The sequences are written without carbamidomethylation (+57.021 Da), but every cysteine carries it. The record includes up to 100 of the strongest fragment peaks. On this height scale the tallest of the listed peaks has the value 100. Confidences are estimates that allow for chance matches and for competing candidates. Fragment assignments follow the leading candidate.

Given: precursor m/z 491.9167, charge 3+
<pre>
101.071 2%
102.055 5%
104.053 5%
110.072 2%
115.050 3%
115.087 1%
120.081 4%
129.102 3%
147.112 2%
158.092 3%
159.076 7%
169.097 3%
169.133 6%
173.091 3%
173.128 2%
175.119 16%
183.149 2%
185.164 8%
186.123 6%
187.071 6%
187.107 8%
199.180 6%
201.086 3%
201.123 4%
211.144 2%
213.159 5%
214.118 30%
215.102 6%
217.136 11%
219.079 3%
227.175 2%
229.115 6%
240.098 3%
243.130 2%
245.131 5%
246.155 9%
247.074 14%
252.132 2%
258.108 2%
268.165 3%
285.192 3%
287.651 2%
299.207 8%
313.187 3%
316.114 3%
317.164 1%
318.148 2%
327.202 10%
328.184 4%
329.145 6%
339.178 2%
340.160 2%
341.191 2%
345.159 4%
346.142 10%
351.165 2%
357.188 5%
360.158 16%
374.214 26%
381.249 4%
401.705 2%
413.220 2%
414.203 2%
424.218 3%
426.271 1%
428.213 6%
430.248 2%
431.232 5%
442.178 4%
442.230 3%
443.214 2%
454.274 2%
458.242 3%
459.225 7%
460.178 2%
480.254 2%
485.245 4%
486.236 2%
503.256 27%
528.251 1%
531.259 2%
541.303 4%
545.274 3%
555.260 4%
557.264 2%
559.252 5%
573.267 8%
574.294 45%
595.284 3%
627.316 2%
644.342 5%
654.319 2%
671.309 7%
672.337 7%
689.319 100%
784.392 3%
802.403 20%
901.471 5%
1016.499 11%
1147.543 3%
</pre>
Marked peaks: 101.07 (imm. Q); 102.06 (imm. E); 104.05 (imm. M); 115.05 (b2); 158.09 (y1-NH3); 159.08 (int DA-CO); 173.09 (int AE-CO); 175.12 (y1); 185.16 (int VI-CO); 186.12 (a3); 187.07 (int DA); 187.11 (int DV-CO); 201.09 (int AE); 213.16 (int VI); 214.12 (b3); 215.10 (int DV); 217.14 (int IM-CO); 219.08 (int MD-CO); 240.10 (int EQ-H2O); 243.13 (y4-H2O²⁺); 245.13 (int IM); 246.16 (y2); 247.07 (int MD); 252.13 (y4²⁺); 258.11 (int EQ); 287.65 (y5²⁺); 299.21 (a4); 316.11 (int DAE); 327.20 (b4); 328.18 (int DVI); 329.15 (int AEQ); 346.14 (int MDV); 357.19 (y3-NH3); 360.16 (int IMD); 374.21 (y3); 401.71 (y7²⁺); 430.25 (a5); 442.23 (y8-H2O²⁺); 443.21 (int DVID); 458.24 (b5); 459.23 (int VIMD); 485.25 (y4-H2O); 486.24 (precursor-NH3³⁺); 503.26 (y4); 545.27 (a6); 555.26 (b6-H2O); 557.26 (y5-NH3); 573.27 (b6); 574.29 (y5); 644.34 (a7); 671.31 (y6-H2O); 672.34 (b7); 689.32 (y6); 784.39 (y7-H2O); 802.40 (y7); 901.47 (y8); 1016.50 (y9); 1147.54 (y10)
Peptide: GGVIMDVIDAEQAR 0.99
Molecular formula: C61H104N18O22S
Theoretical neutral mass: 1472.7293 Da
Error: -0.7 ppm
Explained intensity: 82%
Bonds covered: 12 of 13
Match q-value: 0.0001
Taxon: Marchantia polymorpha
Measured neutral mass: 1472.728 Da
Order not shown by the fragments: none

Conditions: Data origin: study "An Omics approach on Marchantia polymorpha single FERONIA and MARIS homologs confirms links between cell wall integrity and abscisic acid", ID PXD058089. Sample species: Marchantia polymorpha. The sample: run type: fraction series; material: thallus with rhizoids; pooled conditions: Tak-1, Tak-2, Mpfer-1, Mpmri-1; extract: strong cation exchange fractionation; fraction: SCX fraction 7. Protein cleavage by trypsin. Acquisition details: instrument Q Exactive Plus, fragmentation HCD.